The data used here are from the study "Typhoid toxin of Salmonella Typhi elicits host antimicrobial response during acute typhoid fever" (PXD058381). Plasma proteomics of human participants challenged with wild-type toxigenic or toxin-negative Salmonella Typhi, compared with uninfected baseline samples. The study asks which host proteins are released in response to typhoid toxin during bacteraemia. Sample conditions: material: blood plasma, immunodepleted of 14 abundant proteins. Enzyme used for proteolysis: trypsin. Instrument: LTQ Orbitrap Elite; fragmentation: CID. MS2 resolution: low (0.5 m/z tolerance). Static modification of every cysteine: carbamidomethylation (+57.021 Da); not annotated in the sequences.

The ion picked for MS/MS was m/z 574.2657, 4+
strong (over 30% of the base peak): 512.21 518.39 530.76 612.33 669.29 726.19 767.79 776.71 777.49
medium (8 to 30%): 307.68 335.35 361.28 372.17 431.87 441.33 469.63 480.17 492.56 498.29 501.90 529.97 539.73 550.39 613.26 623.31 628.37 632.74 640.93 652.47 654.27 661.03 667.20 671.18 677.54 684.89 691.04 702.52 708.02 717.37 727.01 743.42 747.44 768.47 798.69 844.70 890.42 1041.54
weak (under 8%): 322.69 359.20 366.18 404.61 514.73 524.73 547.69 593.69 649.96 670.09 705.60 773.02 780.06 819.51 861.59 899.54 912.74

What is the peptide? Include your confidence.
{"HQKTPENYPNAGLTMNYCR": 0.99}

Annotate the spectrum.
726.19 b13²⁺ | 518.39 b14³⁺ | 612.33 y4 | 669.29 b12²⁺ | 776.71 b14²⁺ | 640.93 b11²⁺ | 743.42 y5 | 613.26 y4+i | 498.29 y3 | 480.17 y3-H2O | 335.35 y2 | 361.28 b6²⁺ | 372.17 y5²⁺

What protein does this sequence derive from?
Plasminogen (PLG, P00747), residues 409 to 427.

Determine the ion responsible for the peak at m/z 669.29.
The peak at m/z 669.29 is b12²⁺: the first 12 residues (HQKTPENYPNAG), charge 2+.

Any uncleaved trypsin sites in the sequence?
The number of missed sites is 1: after K3.